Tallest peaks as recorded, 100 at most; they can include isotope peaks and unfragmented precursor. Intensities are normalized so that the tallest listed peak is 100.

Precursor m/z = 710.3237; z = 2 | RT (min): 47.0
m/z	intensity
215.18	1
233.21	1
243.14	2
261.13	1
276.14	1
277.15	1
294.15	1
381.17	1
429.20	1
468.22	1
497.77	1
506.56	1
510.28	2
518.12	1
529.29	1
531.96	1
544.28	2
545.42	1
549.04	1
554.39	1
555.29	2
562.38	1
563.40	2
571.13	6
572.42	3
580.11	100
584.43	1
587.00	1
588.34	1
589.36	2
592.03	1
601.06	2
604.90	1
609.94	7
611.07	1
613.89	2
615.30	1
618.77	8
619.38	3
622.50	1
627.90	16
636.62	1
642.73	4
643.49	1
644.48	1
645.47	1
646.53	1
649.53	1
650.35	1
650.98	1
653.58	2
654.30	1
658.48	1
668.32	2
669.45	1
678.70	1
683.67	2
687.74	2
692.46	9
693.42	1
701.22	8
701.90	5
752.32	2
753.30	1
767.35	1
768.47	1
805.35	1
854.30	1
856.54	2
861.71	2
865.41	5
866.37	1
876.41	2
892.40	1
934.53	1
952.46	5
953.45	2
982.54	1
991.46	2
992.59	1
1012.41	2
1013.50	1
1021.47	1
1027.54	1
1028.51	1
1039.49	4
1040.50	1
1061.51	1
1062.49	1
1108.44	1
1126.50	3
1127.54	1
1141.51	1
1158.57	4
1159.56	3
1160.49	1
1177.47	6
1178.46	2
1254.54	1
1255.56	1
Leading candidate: LEGEDAHLSSSQF [0.99]
Formula: C60H90N16O24 | Calculated monoisotopic mass: 1418.6314 Da | Precursor mass error: +1.0 ppm | Explained intensity: 57% | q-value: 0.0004 | Species: Homo sapiens | Neutral mass: 1418.633 Da | Order taken from the database: L1-E2, G3-E4, A6-H7
Matched peaks: y11-H2O++ (580.11) | b12++ (627.90) | parent-H2O++ (701.22) | y11 (1177.47) | b9 (952.46) | b8 (865.41) | b10 (1039.49) | b11 (1126.50) | b7 (752.32) | y8 (876.41) | y9 (991.46) | y11++ (589.36) | y5 (555.29) | y11 iso1 (1178.46) | b9 iso1 (953.45) | b8 iso1 (866.37) | b11 iso1 (1127.54) | b10 iso1 (1040.50) | b7 iso1 (753.30) | y9 iso1 (992.59)

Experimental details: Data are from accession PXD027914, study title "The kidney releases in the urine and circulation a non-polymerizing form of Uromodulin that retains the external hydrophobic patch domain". Sample: Homo sapiens. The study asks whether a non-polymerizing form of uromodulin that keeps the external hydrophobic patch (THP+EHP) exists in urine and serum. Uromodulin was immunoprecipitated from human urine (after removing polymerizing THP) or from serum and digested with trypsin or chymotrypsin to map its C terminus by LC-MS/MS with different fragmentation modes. The sample: method: Orbitrap Fusion Lumos, chymotrypsin digest, CID. Digestion protease: chymotrypsin. Fragmented using CID. Fragments were measured at unit resolution, so match them within 0.5 m/z.